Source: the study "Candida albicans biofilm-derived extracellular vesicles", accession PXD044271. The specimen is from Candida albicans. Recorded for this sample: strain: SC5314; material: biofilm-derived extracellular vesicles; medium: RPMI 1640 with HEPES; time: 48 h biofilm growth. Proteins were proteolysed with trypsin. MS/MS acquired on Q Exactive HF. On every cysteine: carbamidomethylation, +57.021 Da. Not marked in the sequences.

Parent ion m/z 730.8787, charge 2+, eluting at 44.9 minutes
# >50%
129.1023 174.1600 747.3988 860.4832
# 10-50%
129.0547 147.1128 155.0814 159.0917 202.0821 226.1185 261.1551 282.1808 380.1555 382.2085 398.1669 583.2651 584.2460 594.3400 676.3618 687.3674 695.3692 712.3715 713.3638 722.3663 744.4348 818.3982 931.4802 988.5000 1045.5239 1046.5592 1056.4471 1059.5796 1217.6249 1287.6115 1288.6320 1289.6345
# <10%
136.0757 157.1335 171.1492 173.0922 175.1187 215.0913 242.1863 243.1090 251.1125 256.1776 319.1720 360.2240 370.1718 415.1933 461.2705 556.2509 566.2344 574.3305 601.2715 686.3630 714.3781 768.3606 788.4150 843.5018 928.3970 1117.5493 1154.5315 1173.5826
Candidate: ATAGNWIASQTVNK 0.99
Modified residues: none; Chemical formula: C63H101N19O21; Monoisotopic mass: 1459.7419 Da; Cleavages seen: 10 of 13; Organism: Candida albicans; Measured neutral mass: 1459.743 Da; Stretches of unproven order: A1-T2, G4-N5, S9-Q10
Labelled peaks: 129.10 y(1)-H2O+, 147.11 y(1)+, 155.08 b(2)-H2O+, 159.09 Imm-W, 173.09 b(2)+, 226.12 b(3)-H2O+, 243.11 AGN internal, 261.16 y(2)+, 360.22 y(3)+, 398.17 b(5)-NH3+, 415.19 b(5)+, 461.27 y(4)+, 583.27 b(6)-H2O+, 584.25 b(6)-NH3+, 601.27 b(6)+, 676.36 y(6)+, 722.37 precursor-NH3++, 747.40 y(7)+, 768.36 b(8)-NH3+, 860.48 y(8)+, 1046.56 y(9)+, 1217.62 y(11)+